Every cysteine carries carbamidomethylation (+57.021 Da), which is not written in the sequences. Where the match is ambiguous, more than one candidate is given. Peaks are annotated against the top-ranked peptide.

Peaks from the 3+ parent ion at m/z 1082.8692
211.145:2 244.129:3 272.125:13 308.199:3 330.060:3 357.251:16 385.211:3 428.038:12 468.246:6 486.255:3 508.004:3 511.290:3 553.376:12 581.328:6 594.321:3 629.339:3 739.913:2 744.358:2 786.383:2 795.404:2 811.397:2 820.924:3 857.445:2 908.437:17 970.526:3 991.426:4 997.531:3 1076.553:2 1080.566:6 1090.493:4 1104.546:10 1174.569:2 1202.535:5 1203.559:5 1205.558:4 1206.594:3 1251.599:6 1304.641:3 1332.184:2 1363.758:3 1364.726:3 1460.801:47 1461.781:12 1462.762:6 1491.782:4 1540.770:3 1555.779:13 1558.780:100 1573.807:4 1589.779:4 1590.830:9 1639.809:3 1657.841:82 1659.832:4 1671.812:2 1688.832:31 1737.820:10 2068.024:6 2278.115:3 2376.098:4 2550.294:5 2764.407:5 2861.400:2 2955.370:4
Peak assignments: y3 (357.251) | y5 (553.376) | y11 (1251.599) | y14 (1558.780) | y15 (1657.841) | b3 (272.125) | b4 (385.211) | b5 (486.255) | b10 (997.531) | b15 (1589.779) | b16 (1688.832) | y13-H3PO4 (1363.758) | y14-H3PO4 (1460.801) | y14-H2O (1540.770) | y15-H2O (1639.809) | y15-NH3++ (820.924) | y20-H3PO4++ (1076.553) | y24-H3PO4 (2550.294) | y25-H3PO4++ (1332.184) | y26-H3PO4 (2764.407) | b5-H2O (468.246) | b6-H2O (581.328) | b11-H3PO4 (1080.566) | b15-H3PO4 (1491.782) | b15-H2O++ (786.383) | b16-H3PO4 (1590.830) | b16-NH3 (1671.812) | a3 (244.129) | internal PL (211.145) | internal PPL (308.199) | internal PAKDV (511.290)
Top candidate: DGVLTLANNVT[+79.9663]PAKDVPPLSETEAT[+79.9663]PVPIK (fair); or DGVLTLANNVT[+79.9663]PAKDVPPLSET[+79.9663]EATPVPIK (speculative); or DGVLTLANNVT[+79.9663]PAKDVPPLS[+79.9663]ETEATPVPIK (speculative)
From protein: Microtubule-associated protein 4 (MAP4, P27816) | Position in protein: 561-590 | Protein's organism: Homo sapiens

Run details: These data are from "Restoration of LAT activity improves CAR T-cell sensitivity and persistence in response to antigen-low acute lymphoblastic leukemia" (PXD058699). The sample derives from Homo sapiens. The digesting enzyme was trypsin. The instrument was Q Exactive HF-X. The peak lists were processed by MaxQuant, which moves fragments of known charge to their 1+ m/z.